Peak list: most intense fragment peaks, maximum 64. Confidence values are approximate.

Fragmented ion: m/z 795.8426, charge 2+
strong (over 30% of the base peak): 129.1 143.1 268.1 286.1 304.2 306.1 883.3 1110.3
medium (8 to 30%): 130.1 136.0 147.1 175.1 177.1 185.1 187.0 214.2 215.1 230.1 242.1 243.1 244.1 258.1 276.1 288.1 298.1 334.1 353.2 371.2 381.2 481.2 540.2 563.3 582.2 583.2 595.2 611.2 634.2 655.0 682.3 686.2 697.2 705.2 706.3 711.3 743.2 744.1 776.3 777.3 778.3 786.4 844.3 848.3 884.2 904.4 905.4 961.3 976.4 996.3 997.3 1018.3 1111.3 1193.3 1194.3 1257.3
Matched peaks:
mz,ion
175.1,y1+ +R
304.2,y2+ +E
582.2,y4+ +YD
697.2,y5+ +D
883.3,y7+ +GE
996.3,y8+ +L
1110.3,y9+ +N
1257.3,y10+ +M[Oxidation]
334.1,b2+ +[Carbamidomethyl]-IY
481.2,b3+ +M[Oxidation]
595.2,b4+ +N
286.1,y2-H2O+
143.1,a1+
306.1,a2+
136.0,imm Y
884.2,y7+ 13C
997.3,y8+ 13C
1111.3,y9+ 13C
Peptide: [Carbamidomethyl]-IYM[Oxidation]NLGEDYDER
Estimated confidence: likely
Other contenders: none
Measured neutral mass: 1589.671 Da

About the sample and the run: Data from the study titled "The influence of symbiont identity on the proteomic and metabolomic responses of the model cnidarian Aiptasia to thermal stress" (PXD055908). Derived from Exaiptasia diaphana. Sample details: material: host tissue fraction (symbionts removed). The digestion used trypsin. Instrument and fragmentation method: Orbitrap Fusion Lumos, HCD. MS2 resolution: low (0.5 m/z tolerance).